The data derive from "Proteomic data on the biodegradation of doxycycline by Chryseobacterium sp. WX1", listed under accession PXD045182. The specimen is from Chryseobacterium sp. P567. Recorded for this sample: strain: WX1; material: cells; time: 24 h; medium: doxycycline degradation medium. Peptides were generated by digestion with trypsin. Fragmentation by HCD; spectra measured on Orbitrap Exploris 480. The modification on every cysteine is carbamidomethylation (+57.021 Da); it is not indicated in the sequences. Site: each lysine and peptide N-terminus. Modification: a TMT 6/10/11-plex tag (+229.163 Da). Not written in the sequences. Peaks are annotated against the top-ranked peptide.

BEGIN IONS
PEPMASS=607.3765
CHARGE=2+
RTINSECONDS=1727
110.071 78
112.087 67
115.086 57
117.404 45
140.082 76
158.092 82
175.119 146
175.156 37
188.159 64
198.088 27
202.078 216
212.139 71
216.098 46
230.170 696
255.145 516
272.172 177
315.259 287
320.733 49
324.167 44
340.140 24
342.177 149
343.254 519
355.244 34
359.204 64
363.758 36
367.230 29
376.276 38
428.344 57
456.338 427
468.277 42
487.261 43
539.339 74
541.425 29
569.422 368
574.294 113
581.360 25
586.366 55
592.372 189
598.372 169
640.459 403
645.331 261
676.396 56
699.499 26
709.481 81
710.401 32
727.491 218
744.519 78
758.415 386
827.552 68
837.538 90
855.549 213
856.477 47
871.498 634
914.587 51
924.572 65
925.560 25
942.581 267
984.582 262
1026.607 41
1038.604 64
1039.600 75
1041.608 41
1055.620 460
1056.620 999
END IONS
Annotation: 230.170: tag ion; 871.498: y8; 343.254: b1; 255.145: y2-NH3; 456.338: b2; 640.459: b4; 758.415: y7; 569.422: b3; 315.259: a1; 942.581: b7; 645.331: y6; 727.491: b5; 855.549: b6; 272.172: y2; 598.372: precursor-H2O^2; 342.177: y3-NH3; 175.119: y1; 574.294: y5; 837.538: b6-H2O; 158.092: y1-NH3; 709.481: b5-H2O; 827.552: a6; 112.087: immonium R-NH3; 924.572: b7-H2O; 359.204: y3; 428.344: a2; 914.587: a7; 216.098: internal-SQ; 487.261: y4; 541.425: a3; 198.088: internal-SQ-H2O; 699.499: a5; 925.560: b7-NH3
Peptide call: LLLASQSPR - 50%; or ILLASQSPR - 50%
Neutral mass: 1212.738 Da